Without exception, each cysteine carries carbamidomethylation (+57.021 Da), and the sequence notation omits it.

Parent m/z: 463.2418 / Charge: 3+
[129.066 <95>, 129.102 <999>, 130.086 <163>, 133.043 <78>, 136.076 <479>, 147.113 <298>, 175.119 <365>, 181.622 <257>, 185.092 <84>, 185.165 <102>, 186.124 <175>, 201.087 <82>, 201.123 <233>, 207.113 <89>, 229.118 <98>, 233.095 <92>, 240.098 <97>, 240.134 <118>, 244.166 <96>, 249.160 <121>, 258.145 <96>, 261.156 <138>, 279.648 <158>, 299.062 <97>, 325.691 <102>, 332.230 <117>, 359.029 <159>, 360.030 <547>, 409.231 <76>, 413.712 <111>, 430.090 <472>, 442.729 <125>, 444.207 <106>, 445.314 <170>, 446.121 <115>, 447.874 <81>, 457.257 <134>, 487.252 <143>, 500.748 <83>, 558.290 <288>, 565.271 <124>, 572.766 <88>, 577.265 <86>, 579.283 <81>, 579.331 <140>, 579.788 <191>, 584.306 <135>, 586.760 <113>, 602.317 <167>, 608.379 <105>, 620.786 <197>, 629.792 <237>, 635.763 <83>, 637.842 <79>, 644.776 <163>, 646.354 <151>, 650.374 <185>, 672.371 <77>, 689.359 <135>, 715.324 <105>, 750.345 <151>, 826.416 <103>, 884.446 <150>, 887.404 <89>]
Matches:
- KSAVESVEPAENK: good, 90%
Mods: none; Precursor mass error: +3.2 ppm; Matched intensity: 24%; Bond coverage: 5 of 12; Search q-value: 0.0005; Neutral mass: 1386.704 Da; Stretches of unproven order: K1-E5, V7-E8, P9-E11
Fragment annotation: y1-H2O at 129.10; y1-NH3 at 130.09; y1 at 147.11; b5^2 at 258.15; y2 at 261.16; y5^2 at 279.65; y4-NH3 at 444.21; y5 at 558.29; b6-H2O at 584.31; b6 at 602.32
Looks chimeric with: M(+15.99)KETAEAYLGKK, 3+, precursor 462.24. Ions: y3 at 332.23; y4 at 445.31; b5 at 577.27; y5 at 608.38

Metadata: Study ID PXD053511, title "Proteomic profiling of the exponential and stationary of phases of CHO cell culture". The sample was sourced from Cricetulus griseus. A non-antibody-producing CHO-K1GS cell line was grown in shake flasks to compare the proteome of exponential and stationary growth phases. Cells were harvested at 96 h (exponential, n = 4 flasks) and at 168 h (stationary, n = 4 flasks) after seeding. Conditions of this sample: strain: CHO-K1GS (non-antibody producing); material: cell pellet; medium: CD FortiCHO with 4 mM L-glutamine; treatment: cycloheximide before harvest; dose: 100 µg/ml for 5 min; time: 96 h (exponential phase). Proteins were digested with trypsin. MS/MS on Orbitrap Eclipse, fragmentation by HCD.